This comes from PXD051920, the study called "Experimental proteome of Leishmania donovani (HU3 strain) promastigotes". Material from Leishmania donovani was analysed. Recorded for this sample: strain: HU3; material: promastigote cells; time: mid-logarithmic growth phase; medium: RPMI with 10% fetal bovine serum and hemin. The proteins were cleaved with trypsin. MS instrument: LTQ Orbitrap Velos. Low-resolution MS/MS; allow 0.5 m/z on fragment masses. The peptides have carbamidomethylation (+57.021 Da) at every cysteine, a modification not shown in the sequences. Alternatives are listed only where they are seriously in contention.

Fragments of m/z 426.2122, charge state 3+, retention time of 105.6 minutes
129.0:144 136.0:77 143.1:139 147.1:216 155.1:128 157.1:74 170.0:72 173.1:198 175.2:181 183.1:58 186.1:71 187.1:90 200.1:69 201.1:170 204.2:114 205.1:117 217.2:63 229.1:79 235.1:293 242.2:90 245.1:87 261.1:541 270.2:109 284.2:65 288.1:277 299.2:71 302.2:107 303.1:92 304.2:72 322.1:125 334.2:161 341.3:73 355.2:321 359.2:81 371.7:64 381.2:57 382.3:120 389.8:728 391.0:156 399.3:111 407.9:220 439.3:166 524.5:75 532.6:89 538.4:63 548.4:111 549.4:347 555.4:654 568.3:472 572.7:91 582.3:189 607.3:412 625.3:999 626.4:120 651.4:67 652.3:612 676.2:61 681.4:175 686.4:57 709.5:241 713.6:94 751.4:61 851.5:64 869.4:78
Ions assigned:
y1: 147.1
y2: 204.2
y3: 261.1
y5: 555.4
y6: 652.3
y7++: 355.2
b2: 235.1
b5: 568.3
b6: 625.3
b8: 869.4
y2-H2O: 186.1
y2-NH3: 187.1
b2-H2O: 217.2
b6-H2O: 607.3
b8-H2O: 851.5
b4 or y9-H2O++: 439.3
b6 13C: 626.4
Best hit: HPFGEGPFFGGK
Probability correct: 99%
Alternatives: none close
Formula: C62H81N15O15
Precursor mass error: +8.7 ppm
Backbone bonds with an ion: 8 of 11
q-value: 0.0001
Taxon: Leishmania donovani